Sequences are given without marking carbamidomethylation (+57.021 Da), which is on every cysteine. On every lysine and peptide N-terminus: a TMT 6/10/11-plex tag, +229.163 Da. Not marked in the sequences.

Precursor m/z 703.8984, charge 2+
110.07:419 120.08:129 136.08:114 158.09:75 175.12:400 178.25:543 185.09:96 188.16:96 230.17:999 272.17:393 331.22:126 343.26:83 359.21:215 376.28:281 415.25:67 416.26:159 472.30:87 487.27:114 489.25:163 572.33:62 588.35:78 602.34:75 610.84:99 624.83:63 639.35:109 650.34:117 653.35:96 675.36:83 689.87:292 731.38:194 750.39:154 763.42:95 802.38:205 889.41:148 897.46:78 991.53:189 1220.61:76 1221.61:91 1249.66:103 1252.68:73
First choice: EQYLLDLQR
Conf.: near certain
Calculated mass: 1405.7768 Da
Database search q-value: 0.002
From protein: aminodeoxychorismate synthase (Dhaf_4443, B8FVP6)
Taxon: Desulfitobacterium hafniense
Assignments: Imm-Y 136.08, y1-17 158.09, y1 175.12, intact tag 230.17, a1 331.22, b1 359.21, y3 416.26, b2 487.27, b3 650.34, b4 763.42, b6 991.53

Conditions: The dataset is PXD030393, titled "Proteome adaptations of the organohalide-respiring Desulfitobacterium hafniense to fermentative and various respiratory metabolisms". Organism: Desulfitobacterium hafniense DCB-2. Desulfitobacterium hafniense strain DCB-2 was grown in six conditions (pyruvate fermentation and five respiratory combinations of electron donors: pyruvate, lactate, H2; and acceptors: fumarate, the organohalide 3-chloro-4-hydroxyphenylacetate) to identify proteins linked to each energy metabolism. Triplicate cultures (18 samples) were split over two TMT10plex sets with a pooled bridge channel, each set fractionated into 12 OFF-Gel fractions. Experimental condition: strain: DCB-2; material: cells; extract: OFF-Gel peptide fraction; fraction: 01. Enzyme used for proteolysis: trypsin. Note that the data were acquired on Orbitrap Fusion Lumos with HCD fragmentation.